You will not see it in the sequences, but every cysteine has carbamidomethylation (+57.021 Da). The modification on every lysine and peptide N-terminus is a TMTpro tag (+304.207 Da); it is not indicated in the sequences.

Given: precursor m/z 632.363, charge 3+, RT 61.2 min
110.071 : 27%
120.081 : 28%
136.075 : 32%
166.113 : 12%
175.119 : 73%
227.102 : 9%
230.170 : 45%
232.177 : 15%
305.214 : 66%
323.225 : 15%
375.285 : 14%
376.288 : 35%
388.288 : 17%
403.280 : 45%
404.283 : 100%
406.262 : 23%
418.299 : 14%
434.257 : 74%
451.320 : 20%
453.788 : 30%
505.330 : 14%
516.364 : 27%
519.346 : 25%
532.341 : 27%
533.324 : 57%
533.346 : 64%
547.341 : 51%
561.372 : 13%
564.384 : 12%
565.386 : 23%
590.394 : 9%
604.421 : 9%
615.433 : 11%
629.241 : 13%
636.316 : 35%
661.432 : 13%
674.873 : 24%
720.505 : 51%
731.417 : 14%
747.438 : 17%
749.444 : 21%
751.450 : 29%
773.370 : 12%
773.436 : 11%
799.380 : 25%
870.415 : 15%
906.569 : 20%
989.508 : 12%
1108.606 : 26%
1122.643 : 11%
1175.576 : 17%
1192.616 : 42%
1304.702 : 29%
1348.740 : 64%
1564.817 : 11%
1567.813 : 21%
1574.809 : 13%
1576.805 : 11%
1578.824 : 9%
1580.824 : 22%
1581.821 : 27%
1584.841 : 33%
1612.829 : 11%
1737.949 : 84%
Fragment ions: 175.119 = y1; 720.505 = y3; 906.569 = y5; 453.788 = y5++; 1122.643 = y7; 1348.740 = y9; 674.873 = y9++; 731.417 = y10++; 434.257 = b1; 547.341 = b2; 773.436 = b4; 989.508 = b6; 1175.576 = b8; 590.394 = y2-NH3; 406.262 = a1; 519.346 = a2; 629.241 = internal PETDAD; 305.214 = intact tag
Top candidate: ELPETDADLKR
Match confidence: high
Also possible: n/a
Modified residues: only the fixed ones
Calculated monoisotopic mass: 1894.0657 Da
Intensity explained: 33%
Bonds covered: 6 of 10
From protein: Histone PARylation factor 1 (Hpf1, Q8CFE2)
Residues: 240-250
Organism: Mus musculus
Precursor neutral mass: 1894.067 Da

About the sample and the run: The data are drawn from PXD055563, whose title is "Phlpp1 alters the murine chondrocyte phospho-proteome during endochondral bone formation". Sample organism: Mus musculus. Experimental condition: material: chondrocytes; extract: total protein (unenriched); fraction: 07. The peptides result from digestion with trypsin. The peptides were measured on Orbitrap Fusion Lumos.